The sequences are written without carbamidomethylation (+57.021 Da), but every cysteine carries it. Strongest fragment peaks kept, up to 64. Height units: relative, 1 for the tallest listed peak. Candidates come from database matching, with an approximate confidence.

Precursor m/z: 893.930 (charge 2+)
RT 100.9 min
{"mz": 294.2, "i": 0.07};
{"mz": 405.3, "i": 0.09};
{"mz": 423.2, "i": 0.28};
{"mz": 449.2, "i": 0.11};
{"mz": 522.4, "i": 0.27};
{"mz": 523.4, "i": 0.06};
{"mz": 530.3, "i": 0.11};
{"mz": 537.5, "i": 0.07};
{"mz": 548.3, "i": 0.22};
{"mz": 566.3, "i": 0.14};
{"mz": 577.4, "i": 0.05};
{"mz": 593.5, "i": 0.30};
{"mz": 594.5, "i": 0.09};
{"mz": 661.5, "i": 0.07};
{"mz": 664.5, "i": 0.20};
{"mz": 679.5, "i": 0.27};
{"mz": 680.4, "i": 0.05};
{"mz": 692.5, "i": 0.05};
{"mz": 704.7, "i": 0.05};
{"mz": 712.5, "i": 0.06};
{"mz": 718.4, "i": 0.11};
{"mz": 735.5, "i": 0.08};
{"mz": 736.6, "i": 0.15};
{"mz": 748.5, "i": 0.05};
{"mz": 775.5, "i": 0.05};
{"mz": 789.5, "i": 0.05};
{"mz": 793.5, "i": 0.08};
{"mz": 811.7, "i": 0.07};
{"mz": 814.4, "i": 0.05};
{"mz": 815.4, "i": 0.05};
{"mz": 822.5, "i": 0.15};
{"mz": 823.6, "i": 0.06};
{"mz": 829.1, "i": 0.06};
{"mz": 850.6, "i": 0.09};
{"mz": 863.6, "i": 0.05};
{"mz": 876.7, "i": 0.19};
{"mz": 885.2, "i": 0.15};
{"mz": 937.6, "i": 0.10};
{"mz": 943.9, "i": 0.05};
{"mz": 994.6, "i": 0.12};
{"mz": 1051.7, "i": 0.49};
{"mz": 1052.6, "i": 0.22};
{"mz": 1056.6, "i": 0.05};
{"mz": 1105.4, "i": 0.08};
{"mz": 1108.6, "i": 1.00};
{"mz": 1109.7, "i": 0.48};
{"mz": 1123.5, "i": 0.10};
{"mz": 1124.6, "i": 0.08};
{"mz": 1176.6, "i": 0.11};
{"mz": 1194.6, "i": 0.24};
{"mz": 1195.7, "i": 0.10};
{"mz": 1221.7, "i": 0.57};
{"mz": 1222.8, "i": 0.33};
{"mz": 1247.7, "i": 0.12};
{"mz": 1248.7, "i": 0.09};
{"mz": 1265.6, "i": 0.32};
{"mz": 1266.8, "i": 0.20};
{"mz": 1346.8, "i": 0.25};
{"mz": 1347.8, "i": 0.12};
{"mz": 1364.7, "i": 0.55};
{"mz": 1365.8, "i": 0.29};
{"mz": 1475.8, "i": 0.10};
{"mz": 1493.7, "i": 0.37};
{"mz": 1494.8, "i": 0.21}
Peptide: DTYSVIGGGDSAAAVEKF
Certainty: 0.99
Competing matches: none
PTMs: none | Monoisotopic mass: 1785.8421 Da | Cleavages seen: 13 of 17 | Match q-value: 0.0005 | From protein: Phosphoglycerate kinase (pgk, P40924) | Protein positions: 343-360 | Protein's organism: Bacillus subtilis | Precursor neutral mass: 1785.845 Da
Labelled peaks: 1108.6 [y12], 1221.7 [y13], 1364.7 [b15], 1051.7 [y11], 1109.7 [y12 13C], 1493.7 [b16], 1222.8 [y13 13C], 1265.6 [b14], 593.5 [y5], 1365.8 [b15 13C], 423.2 [y3], 679.5 [b6], 522.4 [y4], 1346.8 [b15-18], 1194.6 [b13], 548.3 [b5-18], 1494.8 [b16 13C], 664.5 [y6], 1266.8 [b14 13C], 736.6 [b7], 822.5 [y8], 885.2 [prec-18^2], 566.3 [b5], 994.6 [y10], 1247.7 [b14-18], 1347.8 [b15-18 13C], 718.4 [b7-18 or y7-17], 1176.6 [b13-18], 449.2 [b4-18], 1123.5 [b12], 937.6 [y9], 1475.8 [b16-18], 1195.7 [b13 13C], 405.3 [y3-18], 594.5 [y5 13C], 1248.7 [b14-18 13C], 850.6 [b9], 793.5 [b8], 735.5 [y7], 1124.6 [b12 13C], 294.2 [y2], 661.5 [b6-18], 823.6 [y8 13C], 523.4 [y4 13C], 704.7 [y15^2], 775.5 [b8-18], 680.4 [b6 13C]

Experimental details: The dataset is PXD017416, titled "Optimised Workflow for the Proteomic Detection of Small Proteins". Sample: Bacillus subtilis subsp. subtilis str. 168. Sample details: strain: 168 trp+; material: cells; extract: trypsin digest; method: LTQ Orbitrap Elite, CID. Protease: trypsin. The data were collected using CID fragmentation. Fragment tolerance: 0.5 m/z.